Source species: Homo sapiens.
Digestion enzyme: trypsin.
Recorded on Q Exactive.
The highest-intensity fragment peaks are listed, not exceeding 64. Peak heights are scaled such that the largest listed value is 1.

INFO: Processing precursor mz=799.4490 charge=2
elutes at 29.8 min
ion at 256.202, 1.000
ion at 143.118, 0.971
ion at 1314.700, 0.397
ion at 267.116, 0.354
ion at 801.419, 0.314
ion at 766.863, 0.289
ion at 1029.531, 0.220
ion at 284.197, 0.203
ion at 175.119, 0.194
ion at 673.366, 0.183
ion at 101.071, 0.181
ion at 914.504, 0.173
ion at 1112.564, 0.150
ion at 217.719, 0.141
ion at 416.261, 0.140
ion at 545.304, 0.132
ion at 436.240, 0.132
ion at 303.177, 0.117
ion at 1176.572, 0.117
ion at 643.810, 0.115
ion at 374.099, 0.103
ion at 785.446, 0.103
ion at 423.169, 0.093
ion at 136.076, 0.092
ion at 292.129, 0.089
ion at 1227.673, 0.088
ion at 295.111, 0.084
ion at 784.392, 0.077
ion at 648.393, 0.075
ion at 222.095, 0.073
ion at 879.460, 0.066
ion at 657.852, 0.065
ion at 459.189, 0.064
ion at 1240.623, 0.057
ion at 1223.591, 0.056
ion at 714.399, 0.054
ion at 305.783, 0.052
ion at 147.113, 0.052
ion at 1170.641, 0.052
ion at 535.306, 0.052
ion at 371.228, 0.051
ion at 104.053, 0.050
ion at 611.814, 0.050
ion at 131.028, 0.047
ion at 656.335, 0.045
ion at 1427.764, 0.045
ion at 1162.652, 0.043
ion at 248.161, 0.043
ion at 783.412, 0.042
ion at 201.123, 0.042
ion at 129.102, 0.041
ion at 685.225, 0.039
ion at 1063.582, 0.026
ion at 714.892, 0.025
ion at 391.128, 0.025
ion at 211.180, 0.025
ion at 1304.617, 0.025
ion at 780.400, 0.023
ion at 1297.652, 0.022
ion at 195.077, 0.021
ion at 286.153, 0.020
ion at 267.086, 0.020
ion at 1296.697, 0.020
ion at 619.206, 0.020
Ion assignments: 147.113 is y1; 248.161 is y2; 436.240 is y4; 535.306 is y5; 648.393 is y6; 785.446 is y7; 1170.641 is y11; 1227.673 is y12; 1314.700 is y13; 657.852 is y13(2+); 1427.764 is y14; 714.399 is y14(2+); 284.197 is b2; 371.228 is b3; 1063.582 is b10; 1162.652 is b11; 129.102 is y1-H2O; 1296.697 is y13-H2O; 1297.652 is y13-NH3; 143.118 is a1; 256.202 is a2; 201.123 is internal-LS
Candidate: (cam)-LLSGGNTLHLVSTTK
Certainty: favoured, 80%
Observed mass: 1596.883 Da